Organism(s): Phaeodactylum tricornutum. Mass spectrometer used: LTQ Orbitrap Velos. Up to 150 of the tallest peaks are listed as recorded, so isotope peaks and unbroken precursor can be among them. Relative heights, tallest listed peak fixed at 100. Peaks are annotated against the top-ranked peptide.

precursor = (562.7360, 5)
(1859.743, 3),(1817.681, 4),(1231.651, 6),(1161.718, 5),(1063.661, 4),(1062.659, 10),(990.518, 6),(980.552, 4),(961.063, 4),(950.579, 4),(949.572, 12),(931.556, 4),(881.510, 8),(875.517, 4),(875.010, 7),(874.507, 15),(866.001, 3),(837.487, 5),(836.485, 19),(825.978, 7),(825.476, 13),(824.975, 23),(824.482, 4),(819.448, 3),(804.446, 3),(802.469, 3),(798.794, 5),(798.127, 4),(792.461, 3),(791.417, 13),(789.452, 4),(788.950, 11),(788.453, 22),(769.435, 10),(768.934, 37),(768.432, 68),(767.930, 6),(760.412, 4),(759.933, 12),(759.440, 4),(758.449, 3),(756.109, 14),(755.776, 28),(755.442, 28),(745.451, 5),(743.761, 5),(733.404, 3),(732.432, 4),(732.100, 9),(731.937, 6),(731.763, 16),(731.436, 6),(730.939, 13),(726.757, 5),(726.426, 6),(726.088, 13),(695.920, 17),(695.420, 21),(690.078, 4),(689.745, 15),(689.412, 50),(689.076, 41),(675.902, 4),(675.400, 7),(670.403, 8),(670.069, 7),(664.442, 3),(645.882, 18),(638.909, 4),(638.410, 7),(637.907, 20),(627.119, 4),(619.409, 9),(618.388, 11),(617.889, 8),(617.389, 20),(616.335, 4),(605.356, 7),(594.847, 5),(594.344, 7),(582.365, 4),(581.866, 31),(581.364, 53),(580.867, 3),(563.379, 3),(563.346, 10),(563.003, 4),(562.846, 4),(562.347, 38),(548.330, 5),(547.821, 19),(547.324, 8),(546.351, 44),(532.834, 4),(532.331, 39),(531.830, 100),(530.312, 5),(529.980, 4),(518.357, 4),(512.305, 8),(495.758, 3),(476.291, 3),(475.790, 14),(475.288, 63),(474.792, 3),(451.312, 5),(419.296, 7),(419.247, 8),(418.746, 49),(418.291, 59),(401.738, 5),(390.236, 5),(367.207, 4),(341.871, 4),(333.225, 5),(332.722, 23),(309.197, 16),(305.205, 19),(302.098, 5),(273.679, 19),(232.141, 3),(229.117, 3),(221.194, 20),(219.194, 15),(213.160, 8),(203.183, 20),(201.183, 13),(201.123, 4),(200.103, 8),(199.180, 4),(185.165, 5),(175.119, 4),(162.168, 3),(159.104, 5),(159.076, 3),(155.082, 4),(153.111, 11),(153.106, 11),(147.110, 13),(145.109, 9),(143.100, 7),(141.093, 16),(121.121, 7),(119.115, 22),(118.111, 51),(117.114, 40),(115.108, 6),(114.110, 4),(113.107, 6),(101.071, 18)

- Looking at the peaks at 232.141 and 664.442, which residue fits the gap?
  For a gap of 432.301, the match is lysine (K) with an iTRAQ 8-plex tag, with residue mass 432.300.

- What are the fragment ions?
  imm Q = 101.071 | reporter = 113.107 | reporter = 114.110 | reporter = 115.108 | reporter = 117.114 | reporter = 118.111 | reporter = 119.115 | reporter = 121.121 | y1 = 175.119 | IV-CO internal = 185.165 | QA internal = 200.103 | DI-CO internal = 201.123 | IV internal = 213.160 | DI internal = 229.117 | y2 = 232.141 | DAD internal = 302.098 | y3++ = 332.722 | y3++ iso1 = 333.225 | y4++ = 390.236 | b1 = 418.291 | y5++ = 418.746 | y5++ iso1 = 419.247 | b1 iso1 = 419.296 | y6++ = 475.288 | y6++ iso1 = 475.790 | y6++ iso2 = 476.291 | a2 = 518.357 | y7++ = 531.830 | y7++ iso1 = 532.331 | y7++ iso2 = 532.834 | b2 = 546.351 | K(itraq8)D internal = 548.330 | y8++ = 581.364 | y8++ iso1 = 581.866 | y8++ iso2 = 582.365 | GK(itraq8)D internal = 605.356 | b3 = 617.389 | QGK(itraq8) internal = 618.388 | y9++ = 637.907 | y9++ iso1 = 638.410 | y9++ iso2 = 638.909 | y3 = 664.442 | y13+++ = 670.069 | y13+++ iso1 = 670.403 | b7++ = 675.400 | b7++ iso1 = 675.902 | y14+++ = 689.076 | y14+++ iso1 = 689.412 | y14+++ iso2 = 689.745 | y14+++ iso3 = 690.078 | y10++ = 695.420 | y10++ iso1 = 695.920 | y11++ = 730.939 | y11++ iso1 = 731.436 | y15+++ = 731.763 | y11++ iso2 = 731.937 | y15+++ iso1 = 732.100 | y15+++ iso2 = 732.432 | QGK(itraq8)D internal = 733.404 | b4 = 745.451 | y16+++ = 755.442 | y16+++ iso1 = 755.776 | y16+++ iso2 = 756.109 | b9++ = 768.432 | b9++ iso1 = 768.934 | b9++ iso2 = 769.435 | y12++ = 788.453 | y12++ iso1 = 788.950 | y12++ iso2 = 789.452 | y17+++ = 798.127 | b5 = 802.469 | b10++ = 824.975 | b10++ iso1 = 825.476 | b10++ iso2 = 825.978 | y5 = 836.485 | y5 iso1 = 837.487 | b11-NH3++ = 866.001 | b11++ = 874.507 | b11++ iso1 = 875.010 | b11++ iso2 = 875.517 | y6-H2O = 931.556 | y6 = 949.572 | y6 iso1 = 950.579 | y7 = 1062.659 | y7 iso1 = 1063.661 | y8 = 1161.718

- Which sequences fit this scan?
  (itraq8)-LQAQGK(itraq8)DADIVLIGDK(itraq8)GR, 99%

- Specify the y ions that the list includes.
  y1, y2, y3, y4, y5, y6, y7, y8, y9, y10, y11, y12, y13, y14, y15, y16 and y17.

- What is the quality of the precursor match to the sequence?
  The error is -5.5 ppm, given a calculated m/z of 562.7391.